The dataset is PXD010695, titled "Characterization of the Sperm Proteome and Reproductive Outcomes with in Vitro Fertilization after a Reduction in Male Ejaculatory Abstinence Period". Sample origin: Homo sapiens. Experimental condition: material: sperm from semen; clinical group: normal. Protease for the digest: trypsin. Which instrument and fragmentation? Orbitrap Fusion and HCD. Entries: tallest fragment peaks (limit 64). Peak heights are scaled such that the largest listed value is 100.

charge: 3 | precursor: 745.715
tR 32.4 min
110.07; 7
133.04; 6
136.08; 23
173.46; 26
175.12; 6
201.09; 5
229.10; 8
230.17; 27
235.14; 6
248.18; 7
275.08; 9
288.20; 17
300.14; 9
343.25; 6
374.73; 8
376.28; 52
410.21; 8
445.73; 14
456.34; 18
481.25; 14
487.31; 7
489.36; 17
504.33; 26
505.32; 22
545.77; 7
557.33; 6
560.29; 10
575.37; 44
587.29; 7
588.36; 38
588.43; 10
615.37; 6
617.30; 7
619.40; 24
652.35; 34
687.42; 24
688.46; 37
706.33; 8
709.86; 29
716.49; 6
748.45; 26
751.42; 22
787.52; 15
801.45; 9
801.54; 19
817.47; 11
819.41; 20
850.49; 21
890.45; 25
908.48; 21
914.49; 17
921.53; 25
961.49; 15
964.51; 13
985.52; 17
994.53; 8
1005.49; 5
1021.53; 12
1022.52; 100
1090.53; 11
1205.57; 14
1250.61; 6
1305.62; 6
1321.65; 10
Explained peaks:
y1	376.28
y2	505.32
y3	652.35
y4	751.42
y5	914.49
y6	985.52
b1	343.25
b2	456.34
b3	619.40
b4	748.45
b5	908.48
b6	1022.52
b8	1250.61
b9	1321.65
y2-H2O	487.31
y3-CH4SO	588.36
y4-CH4SO	687.42
y5-CH4SO	850.49
y6-CH4SO	921.53
b6-NH3	1005.49
a6	994.53
int. PM	229.10
int. C[Carbamidomethyl]N	275.08
int. PMA	300.14
Imm-C(cam)	133.04
Imm-Y	136.08
cleaved tag	230.17
Assignment: [TMT6plex]-LLYEC[Carbamidomethyl]NPMAYVM[Oxidation]EK[TMT6plex]
P(correct): 0.99
Modified residues: a TMT 6/10/11-plex tag on the N-terminus, carbamidomethylation on C5, oxidation on M12 and a TMT 6/10/11-plex tag on K14; Chemical formula: C94[13C]8H161N19[15N]2O28S3; Share of listed intensity explained: 54%; Backbone bonds with an ion: 12 of 13; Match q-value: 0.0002; Protein match: Fructose-1,6-bisphosphatase 1 (FBP1, P09467); Species: Homo sapiens; Neutral mass: 2234.123 Da; Order not shown by the fragments: P7-M8